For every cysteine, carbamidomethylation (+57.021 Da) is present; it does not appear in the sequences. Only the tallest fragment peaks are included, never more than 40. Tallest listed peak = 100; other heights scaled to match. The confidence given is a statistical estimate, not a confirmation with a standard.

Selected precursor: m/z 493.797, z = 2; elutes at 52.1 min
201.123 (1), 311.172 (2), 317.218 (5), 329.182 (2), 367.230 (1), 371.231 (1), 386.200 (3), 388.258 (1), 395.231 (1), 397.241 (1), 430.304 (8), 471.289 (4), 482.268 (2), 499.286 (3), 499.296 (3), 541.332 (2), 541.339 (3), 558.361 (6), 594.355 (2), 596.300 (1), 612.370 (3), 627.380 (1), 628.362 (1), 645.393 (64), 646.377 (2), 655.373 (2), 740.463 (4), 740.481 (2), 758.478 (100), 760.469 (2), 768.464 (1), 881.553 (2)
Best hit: VELEKQLK (leaning, 75%)
Fragment annotation: 201.123 -> a(2); 371.231 -> y(3)-NH3; 388.258 -> y(3); 499.286 -> int. LEKQ; 627.380 -> y(5)-H2O; 628.362 -> y(5)-NH3; 645.393 -> y(5); 740.463 -> y(6)-H2O; 758.478 -> y(6)

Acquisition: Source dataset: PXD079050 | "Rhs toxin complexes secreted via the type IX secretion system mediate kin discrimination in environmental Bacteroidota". The sample derives from Chryseobacterium nematophagum. Conditions of this sample: material: culture supernatant (secreted proteins); genotype: wild type; time: overnight culture; extract: TCA precipitation. The sample was digested using trypsin. Note that the instrument was timsTOF HT.